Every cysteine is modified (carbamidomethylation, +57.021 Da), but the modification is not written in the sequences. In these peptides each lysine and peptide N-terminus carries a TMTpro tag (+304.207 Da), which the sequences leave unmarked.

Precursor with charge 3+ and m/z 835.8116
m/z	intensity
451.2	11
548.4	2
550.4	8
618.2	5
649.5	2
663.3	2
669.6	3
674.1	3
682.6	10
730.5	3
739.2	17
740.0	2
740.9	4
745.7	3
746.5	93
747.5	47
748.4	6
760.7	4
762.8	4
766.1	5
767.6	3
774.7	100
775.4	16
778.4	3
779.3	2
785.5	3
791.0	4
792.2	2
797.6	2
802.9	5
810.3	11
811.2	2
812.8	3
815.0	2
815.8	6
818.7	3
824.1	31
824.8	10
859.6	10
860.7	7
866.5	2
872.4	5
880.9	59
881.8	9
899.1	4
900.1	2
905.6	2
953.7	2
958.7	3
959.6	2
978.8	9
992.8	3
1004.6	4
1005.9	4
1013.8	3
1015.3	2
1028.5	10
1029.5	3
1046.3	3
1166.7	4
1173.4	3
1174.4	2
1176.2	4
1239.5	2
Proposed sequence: DHSFLTNDELAVLPVVK
Posterior probability: 99%
Calculated monoisotopic mass: 2504.4136 Da; Mass error: -0.2 ppm; Matched intensity: 69%; Bond coverage: 8 of 16; Protein: Tyrosine-protein phosphatase non-receptor type 13 (PTPN13, Q12923); Species: Homo sapiens; Measured neutral mass: 2504.413 Da; Order taken from the database: D1-E9
Ion assignments: {"y1": 451.2, "y2": 550.4, "y3": 649.5, "b9^2": 682.6, "b10^2": 739.2, "y4": 746.5, "y4+i": 747.5, "b11^2": 774.7, "b12^2": 824.1, "y5": 859.6, "y5+i": 860.7, "b13^2": 880.9, "y6": 958.7, "b15^2": 978.8, "b16^2": 1028.5}

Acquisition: Taxonomy: Homo sapiens. Recorded for this sample: strain: HEK293T; material: cell lysate, soluble fraction after heating; treatment: thermal gradient 42-62 °C (PISA); fraction: 3. The protease here was trypsin. MS instrument: Orbitrap Eclipse | fragmentation: CID. Fragments were measured at unit resolution, so match them within 0.5 m/z.